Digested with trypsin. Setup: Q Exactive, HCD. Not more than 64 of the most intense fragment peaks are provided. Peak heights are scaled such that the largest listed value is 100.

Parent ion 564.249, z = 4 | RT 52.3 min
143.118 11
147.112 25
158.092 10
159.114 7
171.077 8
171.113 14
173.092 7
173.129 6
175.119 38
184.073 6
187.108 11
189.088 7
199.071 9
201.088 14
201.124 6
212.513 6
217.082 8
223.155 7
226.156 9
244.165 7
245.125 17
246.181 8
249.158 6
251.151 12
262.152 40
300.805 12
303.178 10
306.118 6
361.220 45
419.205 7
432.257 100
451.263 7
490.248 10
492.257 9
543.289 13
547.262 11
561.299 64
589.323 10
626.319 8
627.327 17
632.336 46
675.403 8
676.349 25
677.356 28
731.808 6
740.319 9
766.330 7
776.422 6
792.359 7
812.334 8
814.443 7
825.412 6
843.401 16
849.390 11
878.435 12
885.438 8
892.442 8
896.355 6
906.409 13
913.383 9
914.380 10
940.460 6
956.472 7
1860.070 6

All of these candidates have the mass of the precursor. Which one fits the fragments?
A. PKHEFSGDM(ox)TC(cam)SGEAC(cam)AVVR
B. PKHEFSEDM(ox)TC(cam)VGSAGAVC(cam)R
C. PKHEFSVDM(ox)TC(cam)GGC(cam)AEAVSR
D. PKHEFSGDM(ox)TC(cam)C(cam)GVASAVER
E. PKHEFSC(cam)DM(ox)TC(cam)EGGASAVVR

Option C: PKHEFSVDM(ox)TC(cam)GGC(cam)AEAVSR. Matching b and y ions: 3 for A, 3 for B, 13 for C, 5 for D and 3 for E.

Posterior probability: 99%
Peaks accounted for:
  143.118 internal-AV-CO
  158.092 y1-NH3
  159.114 internal-SV-CO
  171.113 internal-AV
  173.092 internal-AE-CO
  175.119 y1
  187.108 internal-SV
  201.088 internal-AE
  226.156 b2
  245.125 y2-NH3
  262.152 y2
  361.220 y3
  432.257 y4
  492.257 b4
  543.289 y5-H2O
  561.299 y5
  632.336 y6
  731.808 b13²⁺
  792.359 y7
  849.390 y8
  906.409 y9
  940.460 b8